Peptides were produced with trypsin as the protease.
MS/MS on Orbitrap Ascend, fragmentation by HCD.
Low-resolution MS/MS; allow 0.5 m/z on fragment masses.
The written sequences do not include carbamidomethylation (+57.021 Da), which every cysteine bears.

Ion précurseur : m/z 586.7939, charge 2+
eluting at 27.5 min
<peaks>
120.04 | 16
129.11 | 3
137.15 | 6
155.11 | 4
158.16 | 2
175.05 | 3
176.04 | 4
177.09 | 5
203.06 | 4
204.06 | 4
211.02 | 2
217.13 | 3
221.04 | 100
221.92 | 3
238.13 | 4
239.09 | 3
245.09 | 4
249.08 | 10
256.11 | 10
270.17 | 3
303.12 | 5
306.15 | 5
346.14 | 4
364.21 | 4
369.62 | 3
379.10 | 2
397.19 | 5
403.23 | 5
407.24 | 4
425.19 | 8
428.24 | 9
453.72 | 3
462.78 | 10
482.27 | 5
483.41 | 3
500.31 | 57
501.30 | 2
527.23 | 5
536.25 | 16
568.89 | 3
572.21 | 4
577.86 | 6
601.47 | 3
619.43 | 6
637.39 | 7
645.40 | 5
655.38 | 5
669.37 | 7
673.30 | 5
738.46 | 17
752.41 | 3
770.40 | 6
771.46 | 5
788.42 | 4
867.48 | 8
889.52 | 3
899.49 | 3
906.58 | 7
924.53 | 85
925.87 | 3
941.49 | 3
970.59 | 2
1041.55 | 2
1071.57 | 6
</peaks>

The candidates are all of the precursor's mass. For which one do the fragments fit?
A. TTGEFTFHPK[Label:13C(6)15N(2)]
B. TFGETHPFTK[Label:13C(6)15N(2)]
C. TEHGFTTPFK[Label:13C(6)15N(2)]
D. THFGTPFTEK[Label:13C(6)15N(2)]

Result: B, TFGETHPFTK[Label:13C(6)15N(2)].

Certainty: confident, 99%
Explained peaks:
155.11  y1
256.11  y2
403.23  y3
500.31  y4
637.39  y5
738.46  y6
867.48  y7
924.53  y8
462.78  y8^2
1071.57  y9
249.08  b2
306.15  b3
536.25  b5
673.30  b6
770.40  b7
137.15  y1-18
238.13  y2-18
482.27  y4-18
619.43  y5-18
425.19  y7-18^2
906.58  y8-18
655.38  b6-18
752.41  b7-18
899.49  b8-18
221.04  a2
407.24  a4
577.86  prec-18^2
120.04  immonium F
501.30  y4 iso1